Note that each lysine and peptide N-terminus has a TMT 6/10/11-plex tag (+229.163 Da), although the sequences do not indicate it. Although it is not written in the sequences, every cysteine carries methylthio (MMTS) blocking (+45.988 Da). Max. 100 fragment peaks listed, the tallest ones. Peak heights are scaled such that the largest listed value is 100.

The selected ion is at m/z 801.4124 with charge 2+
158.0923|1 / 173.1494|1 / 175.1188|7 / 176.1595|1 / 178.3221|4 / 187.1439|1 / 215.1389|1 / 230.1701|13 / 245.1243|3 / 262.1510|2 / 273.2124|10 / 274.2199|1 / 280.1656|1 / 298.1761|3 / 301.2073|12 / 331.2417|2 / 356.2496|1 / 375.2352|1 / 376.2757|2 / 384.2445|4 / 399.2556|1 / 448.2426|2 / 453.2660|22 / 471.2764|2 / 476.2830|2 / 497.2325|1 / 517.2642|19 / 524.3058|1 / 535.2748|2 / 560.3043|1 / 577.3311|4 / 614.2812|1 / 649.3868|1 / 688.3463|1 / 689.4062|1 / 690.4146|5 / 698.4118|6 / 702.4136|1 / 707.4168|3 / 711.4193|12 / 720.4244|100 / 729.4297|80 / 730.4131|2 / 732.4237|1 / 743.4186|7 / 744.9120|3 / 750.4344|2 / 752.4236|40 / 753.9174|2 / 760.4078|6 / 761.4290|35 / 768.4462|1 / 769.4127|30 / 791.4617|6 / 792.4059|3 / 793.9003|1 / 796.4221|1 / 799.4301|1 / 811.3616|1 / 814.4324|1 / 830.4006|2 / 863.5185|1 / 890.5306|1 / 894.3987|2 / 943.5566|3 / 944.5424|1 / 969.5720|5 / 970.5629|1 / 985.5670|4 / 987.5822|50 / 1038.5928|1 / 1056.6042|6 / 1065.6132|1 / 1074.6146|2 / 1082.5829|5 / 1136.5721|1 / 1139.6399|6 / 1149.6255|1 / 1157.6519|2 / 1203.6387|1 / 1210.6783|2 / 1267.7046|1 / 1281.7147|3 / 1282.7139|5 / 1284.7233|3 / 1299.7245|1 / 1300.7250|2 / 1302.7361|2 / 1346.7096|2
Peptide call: AM[+15.9949]S[+79.9663]PVTITTISR, probability 0.99
Modifications: oxidation on M2 and phosphorylation on S3
Calculated monoisotopic mass: 1600.8099 Da
Explained intensity: 40%
Cleavages seen: 11 of 11
From protein: Filamin-A-interacting protein 1 (Filip1, Q9CS72)
Protein's organism: Mus musculus
Peak labels: 987.5822 (y9), 752.4236 (prec-H3PO4 2+), 769.4127 (prec-CH4SO 2+), 517.2642 (b3-H3PO4), 230.1701 (tag ion), 301.2073 (b1), 273.2124 (a1), 175.1188 (y1), 791.4617 (y7), 1056.6042 (y10-H3PO4), 690.4146 (y6), 969.5720 (y9-H2O), 577.3311 (y5), 384.2445 (b2-CH4SO), 792.4059 (prec-H2O 2+), 245.1243 (y2-NH3), 298.1761 (int. PVT), 476.2830 (y4), 894.3987 (b6-H2O), 262.1510 (y2), 448.2426 (b2), 811.3616 (b5), 375.2352 (y3), 814.4324 (b6-H3PO4), 890.5306 (y8), 560.3043 (y5-NH3), 280.1656 (int. PVT-H2O), 158.0923 (y1-NH3), 1203.6387 (y11-H3PO4), 1136.5721 (y10-H2O), 970.5629 (y9-NH3)

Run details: This sample is of Mus musculus origin. Sample details: strain: C57BL/6J; material: quadriceps muscle; extract: TiO2 phosphopeptide enrichment (acetyl-lysine flow-through); sex: male; mixed groups: young, aged, aged + Corylin, pooled reference. Digestion: trypsin. Instrument = Orbitrap Fusion Lumos.